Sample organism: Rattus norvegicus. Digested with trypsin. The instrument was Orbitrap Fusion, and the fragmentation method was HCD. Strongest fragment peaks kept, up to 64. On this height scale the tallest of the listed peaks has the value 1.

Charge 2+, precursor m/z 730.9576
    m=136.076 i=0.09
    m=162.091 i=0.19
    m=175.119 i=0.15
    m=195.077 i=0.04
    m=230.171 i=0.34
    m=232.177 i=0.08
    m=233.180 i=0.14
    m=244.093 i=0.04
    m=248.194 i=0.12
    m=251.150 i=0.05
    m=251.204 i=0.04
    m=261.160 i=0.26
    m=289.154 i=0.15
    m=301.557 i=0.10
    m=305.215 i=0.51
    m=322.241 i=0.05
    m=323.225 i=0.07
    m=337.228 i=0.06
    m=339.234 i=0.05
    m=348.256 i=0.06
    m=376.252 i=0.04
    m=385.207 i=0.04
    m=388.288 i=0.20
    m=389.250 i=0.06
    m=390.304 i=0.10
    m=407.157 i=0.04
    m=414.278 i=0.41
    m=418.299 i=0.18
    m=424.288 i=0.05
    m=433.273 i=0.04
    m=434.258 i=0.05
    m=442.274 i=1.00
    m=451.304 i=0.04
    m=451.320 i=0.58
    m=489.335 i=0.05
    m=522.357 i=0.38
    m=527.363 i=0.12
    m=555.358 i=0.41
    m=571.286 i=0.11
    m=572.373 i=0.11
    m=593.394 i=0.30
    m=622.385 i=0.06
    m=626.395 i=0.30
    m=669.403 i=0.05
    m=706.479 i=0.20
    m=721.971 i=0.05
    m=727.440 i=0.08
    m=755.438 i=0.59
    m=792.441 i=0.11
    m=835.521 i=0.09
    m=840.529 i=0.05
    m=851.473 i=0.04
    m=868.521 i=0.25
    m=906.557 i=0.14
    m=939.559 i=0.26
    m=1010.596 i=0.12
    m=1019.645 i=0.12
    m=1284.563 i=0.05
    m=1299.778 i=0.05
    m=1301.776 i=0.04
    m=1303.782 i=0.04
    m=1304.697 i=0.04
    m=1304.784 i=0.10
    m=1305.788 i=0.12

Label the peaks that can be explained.
y1 451.32 | y2 522.36 | y3 593.39 | y4 706.48 | y5 835.52 | y6 906.56 | y7 1019.65 | b1 442.27 | b2 555.36 | b3 626.40 | b4 755.44 | b5 868.52 | b6 939.56 | b7 1010.60 | a1 414.28 | a2 527.36 | a4 727.44 | a5 840.53 | int. AELA 385.21 | cleaved tag 305.22

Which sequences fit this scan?
[+304.2071]-HLAELAAK[+304.2071] (confident)

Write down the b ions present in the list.
b1, b2, b3, b4, b5, b6 and b7.

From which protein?
Shisa family member 9 (Shisa9, A0A8I6ACW8), residues 353 to 360; number of other genes with the same peptide: 1.

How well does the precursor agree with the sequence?
Calc. m/z 730.9577, error -0.1 ppm.